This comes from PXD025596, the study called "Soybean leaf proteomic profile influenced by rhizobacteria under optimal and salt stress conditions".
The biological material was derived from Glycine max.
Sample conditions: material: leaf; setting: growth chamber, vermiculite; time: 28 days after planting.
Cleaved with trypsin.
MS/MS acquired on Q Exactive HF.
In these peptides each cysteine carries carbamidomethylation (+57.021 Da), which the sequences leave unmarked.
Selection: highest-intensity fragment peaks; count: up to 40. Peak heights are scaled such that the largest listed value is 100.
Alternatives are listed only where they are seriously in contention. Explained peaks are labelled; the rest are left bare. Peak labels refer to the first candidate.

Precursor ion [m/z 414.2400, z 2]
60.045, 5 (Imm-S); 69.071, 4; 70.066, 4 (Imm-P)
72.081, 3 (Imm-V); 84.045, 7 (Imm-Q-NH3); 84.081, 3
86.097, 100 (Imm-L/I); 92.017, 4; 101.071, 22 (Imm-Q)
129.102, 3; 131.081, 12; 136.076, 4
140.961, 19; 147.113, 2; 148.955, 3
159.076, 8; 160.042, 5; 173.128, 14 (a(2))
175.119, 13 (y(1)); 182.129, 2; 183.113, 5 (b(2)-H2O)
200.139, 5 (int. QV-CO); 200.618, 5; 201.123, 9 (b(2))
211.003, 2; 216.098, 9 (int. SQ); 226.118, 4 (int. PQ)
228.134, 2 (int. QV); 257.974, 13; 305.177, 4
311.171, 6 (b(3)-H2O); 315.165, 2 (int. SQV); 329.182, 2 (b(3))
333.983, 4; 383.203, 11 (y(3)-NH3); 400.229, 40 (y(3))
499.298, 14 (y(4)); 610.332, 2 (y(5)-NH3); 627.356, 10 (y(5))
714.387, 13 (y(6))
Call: ISQVPQR, 0.99
Modifications: none | Share of listed intensity explained: 76% | Cleavages seen: 5 of 6 | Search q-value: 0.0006 | Order not fixed by the main ion series: P5-Q6